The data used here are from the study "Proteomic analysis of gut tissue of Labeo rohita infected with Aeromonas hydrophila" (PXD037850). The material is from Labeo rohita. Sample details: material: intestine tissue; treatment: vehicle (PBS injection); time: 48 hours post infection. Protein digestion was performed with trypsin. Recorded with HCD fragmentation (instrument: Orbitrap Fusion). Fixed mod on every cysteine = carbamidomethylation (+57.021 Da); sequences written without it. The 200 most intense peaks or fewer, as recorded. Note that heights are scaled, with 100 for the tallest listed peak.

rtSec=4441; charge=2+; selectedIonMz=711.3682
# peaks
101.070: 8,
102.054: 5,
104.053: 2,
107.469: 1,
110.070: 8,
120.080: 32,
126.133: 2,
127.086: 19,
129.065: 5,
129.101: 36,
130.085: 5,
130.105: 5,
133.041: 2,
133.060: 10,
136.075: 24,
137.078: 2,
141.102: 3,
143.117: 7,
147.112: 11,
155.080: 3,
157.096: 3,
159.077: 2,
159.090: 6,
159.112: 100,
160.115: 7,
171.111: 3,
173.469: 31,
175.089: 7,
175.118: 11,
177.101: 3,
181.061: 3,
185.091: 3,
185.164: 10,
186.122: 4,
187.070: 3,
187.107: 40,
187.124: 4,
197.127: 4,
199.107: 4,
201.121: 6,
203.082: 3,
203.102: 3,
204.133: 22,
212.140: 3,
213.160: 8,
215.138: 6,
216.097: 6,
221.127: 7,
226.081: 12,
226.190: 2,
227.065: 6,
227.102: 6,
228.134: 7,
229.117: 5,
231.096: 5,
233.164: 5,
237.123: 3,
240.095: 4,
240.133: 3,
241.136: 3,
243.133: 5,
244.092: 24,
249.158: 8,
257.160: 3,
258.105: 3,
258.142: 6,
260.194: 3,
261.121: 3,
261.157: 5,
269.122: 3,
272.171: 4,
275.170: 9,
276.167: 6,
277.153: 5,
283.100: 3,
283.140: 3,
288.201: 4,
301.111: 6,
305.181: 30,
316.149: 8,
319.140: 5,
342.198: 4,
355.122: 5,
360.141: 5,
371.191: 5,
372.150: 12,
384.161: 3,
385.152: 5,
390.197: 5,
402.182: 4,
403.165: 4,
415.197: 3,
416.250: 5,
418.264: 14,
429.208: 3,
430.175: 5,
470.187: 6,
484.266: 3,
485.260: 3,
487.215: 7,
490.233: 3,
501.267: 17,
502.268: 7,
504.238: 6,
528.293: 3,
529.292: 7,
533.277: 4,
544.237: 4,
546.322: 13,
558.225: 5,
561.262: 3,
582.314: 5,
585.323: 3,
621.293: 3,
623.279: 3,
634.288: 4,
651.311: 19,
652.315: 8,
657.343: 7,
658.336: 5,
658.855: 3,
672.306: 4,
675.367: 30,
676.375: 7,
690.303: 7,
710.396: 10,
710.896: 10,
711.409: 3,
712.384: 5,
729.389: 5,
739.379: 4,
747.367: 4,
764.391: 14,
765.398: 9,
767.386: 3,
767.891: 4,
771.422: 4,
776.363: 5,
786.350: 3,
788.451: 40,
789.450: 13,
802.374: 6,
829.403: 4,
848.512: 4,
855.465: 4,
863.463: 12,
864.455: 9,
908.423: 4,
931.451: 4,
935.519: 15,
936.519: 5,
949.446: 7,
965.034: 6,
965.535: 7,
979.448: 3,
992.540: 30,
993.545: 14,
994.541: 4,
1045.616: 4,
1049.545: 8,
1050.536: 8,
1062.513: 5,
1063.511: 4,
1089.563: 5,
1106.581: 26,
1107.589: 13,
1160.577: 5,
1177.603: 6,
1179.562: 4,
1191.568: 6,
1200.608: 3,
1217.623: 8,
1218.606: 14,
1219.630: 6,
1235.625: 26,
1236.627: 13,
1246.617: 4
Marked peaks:
- y1 +K, 147.112
- y2 +G, 204.133
- y3 +T, 305.181
- y4 +I, 418.264
- y5 +Q, 546.322
- y6 +E, 675.367
- y7 +L, 788.451
- y8 +F, 935.519
- y9 +G, 992.540
- y10 +N, 1106.581
- y11 +E, 1235.625
- b2 +SV, 187.107
- b3 +E, 316.149
- b5 +NG, 487.215
- b6 +F, 634.288
- b7 +L, 747.367
- b11, 1218.606
- y1-H2O, 129.101
- y1-NH3, 130.085
- y2-H2O, 186.122
- y5-NH3, 529.292
- y6-NH3, 658.336
- y7-NH3, 771.422
- y10-NH3, 1089.563
- y11-H2O, 1217.623
- b5-NH3, 470.187
- a2, 159.112
- internal-TG, 159.077
- internal-IT-H2O, 197.127
- internal-VE-CO, 201.121
- internal-IT, 215.138
- internal-EN-CO, 216.097
- internal-EN-H2O, 226.081
- internal-VE, 229.117
- internal-FL-CO, 233.164
- internal-EQ-H2O, 240.095
- internal-LE, 243.133
- internal-EN, 244.092
- internal-EQ, 258.105
- internal-FL, 261.157
- internal-ENG, 301.111
- internal-NGF, 319.140
- internal-LEQ, 371.191
- immonium Q, 101.070
- immonium E, 102.054
- immonium F, 120.080
- y1-H2O 13C, 130.105
- a2 13C, 160.115
- y6 13C, 676.375
- y7 13C, 789.450
- y8 13C, 936.519
- y9 13C, 993.545
- y9 13C2, 994.541
- y10 13C, 1107.589
- y11 13C, 1236.627
Assignment: SVENGFLEQITGK
Probability: 0.99
Mods: none | Elemental formula: C62H100N16O22 | Share of listed intensity explained: 52% | Bonds covered: 11 of 12 | Residues the ladder does not order: S1-V2